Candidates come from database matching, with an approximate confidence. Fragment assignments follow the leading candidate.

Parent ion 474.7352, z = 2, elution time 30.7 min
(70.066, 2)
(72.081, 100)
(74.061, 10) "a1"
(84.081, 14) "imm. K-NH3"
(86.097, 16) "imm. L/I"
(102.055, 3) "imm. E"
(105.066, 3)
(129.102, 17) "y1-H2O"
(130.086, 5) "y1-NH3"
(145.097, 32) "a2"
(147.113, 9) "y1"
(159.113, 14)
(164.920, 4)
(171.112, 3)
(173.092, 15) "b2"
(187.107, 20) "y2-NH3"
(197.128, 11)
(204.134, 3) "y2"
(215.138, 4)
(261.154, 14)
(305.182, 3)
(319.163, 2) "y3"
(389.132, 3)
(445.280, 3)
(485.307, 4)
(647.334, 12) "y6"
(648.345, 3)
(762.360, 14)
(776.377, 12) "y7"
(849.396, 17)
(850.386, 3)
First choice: TAEINTDGK [confident]
Order taken from the database: T1-A2, I4-T6

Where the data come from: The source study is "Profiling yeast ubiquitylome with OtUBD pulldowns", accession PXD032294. The sample originates from Saccharomyces cerevisiae. Sample conditions: material: whole cell lysate, affinity pulldown eluate; medium: YPD; time: mid-exponential phase. The proteins underwent trypsin digestion. The instrument was Q Exactive.